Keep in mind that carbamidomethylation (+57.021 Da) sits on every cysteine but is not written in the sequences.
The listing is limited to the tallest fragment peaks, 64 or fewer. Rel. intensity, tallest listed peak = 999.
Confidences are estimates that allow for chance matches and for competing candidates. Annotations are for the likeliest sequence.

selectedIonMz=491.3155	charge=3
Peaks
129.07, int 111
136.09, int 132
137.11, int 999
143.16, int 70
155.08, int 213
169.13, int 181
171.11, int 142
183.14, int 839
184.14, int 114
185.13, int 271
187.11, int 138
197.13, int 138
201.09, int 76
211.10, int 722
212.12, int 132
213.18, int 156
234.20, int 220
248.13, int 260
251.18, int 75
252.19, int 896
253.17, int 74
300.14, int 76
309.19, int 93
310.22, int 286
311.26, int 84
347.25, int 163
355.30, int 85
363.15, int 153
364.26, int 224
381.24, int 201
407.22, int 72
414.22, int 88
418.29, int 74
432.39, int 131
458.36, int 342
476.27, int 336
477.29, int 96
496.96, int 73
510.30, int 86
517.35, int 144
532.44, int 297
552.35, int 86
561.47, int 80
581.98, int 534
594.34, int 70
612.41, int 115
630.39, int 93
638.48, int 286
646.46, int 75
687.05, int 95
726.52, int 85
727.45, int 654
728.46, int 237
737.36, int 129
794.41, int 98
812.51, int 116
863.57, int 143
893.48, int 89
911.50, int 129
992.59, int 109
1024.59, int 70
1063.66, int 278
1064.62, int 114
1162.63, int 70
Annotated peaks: 137.11 -> y1-18; 155.08 -> y1; 169.13 -> a2; 197.13 -> b2; 234.20 -> y2-18; 252.19 -> y2; 310.22 -> b3; 355.30 -> y6-18^2 or y9^3; 381.24 -> y3; 432.39 -> y7^2; 458.36 -> y12^3; 496.96 -> y8^2; 517.35 -> y4; 532.44 -> y9^2; 581.98 -> y10^2; 612.41 -> y5-18; 630.39 -> y5; 638.48 -> y11^2; 687.05 -> y12^2; 727.45 -> y6; 728.46 -> y6 M+1; 863.57 -> y7; 992.59 -> y8; 1063.66 -> y9; 1064.62 -> y9 M+1; 1162.63 -> y10
Suggested sequence: VPLVAEK(+8.01)PLK(+8.01)EPK(+8.01)
Conf.: 99%
PTMs: a heavy SILAC label on K7, a heavy SILAC label on K10 and a heavy SILAC label on K13
Calculated monoisotopic mass: 1470.9236 Da
Mass error: +0.7 ppm
Matched intensity: 54%
Bond coverage: 12 of 12
From protein: Glycine--tRNA ligase (GARS1, P41250)
Location: 478-490
Protein's organism: Homo sapiens
Neutral mass: 1470.925 Da

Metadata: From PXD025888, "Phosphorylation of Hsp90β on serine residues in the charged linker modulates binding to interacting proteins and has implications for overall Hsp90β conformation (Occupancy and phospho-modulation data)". Species: Homo sapiens. The mass spectrometer used for acquisition was Orbitrap Fusion. Fragments were measured at unit resolution, so match them within 0.5 m/z.